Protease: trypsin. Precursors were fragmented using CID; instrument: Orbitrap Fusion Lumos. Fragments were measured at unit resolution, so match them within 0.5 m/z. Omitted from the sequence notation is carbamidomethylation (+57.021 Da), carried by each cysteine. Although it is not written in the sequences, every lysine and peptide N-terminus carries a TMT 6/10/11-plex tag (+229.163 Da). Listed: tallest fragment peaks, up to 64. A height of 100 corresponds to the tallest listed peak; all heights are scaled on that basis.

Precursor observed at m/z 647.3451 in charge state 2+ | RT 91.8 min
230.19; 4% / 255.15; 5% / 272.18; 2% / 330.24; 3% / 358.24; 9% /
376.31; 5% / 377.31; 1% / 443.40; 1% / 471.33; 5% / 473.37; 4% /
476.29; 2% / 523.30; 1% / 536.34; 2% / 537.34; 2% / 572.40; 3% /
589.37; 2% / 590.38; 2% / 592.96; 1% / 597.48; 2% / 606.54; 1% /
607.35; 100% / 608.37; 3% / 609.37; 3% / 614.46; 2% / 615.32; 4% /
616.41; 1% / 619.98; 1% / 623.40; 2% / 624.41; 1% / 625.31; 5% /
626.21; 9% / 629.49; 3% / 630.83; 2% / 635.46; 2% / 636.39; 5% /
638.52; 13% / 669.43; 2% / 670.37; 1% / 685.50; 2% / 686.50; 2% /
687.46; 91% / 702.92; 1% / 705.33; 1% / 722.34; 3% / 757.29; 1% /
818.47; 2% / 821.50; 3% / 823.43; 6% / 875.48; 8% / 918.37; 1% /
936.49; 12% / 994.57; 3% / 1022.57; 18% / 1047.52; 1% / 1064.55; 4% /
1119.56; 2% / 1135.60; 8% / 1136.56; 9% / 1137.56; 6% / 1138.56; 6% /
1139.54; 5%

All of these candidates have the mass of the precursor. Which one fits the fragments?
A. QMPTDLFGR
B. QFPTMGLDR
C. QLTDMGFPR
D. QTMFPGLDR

C, sequence QLTDMGFPR. b and y ions with a match: 5 for A, 5 for B, 14 for C and 5 for D.

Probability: 0.99
Interpreted peaks: y2-NH3 255.15 | y2 272.18 | a1 330.24 | b1 358.24 | b2 471.33 | y4 476.29 | b3 572.40 | y5 607.35 | y5 isotope 608.37 | precursor-H2O^2 638.52 | b4 687.46 | y6 722.34 | b5 818.47 | y7 823.43 | b6 875.48 | y8 936.49 | a7 994.57 | b7 1022.57 | b8 1119.56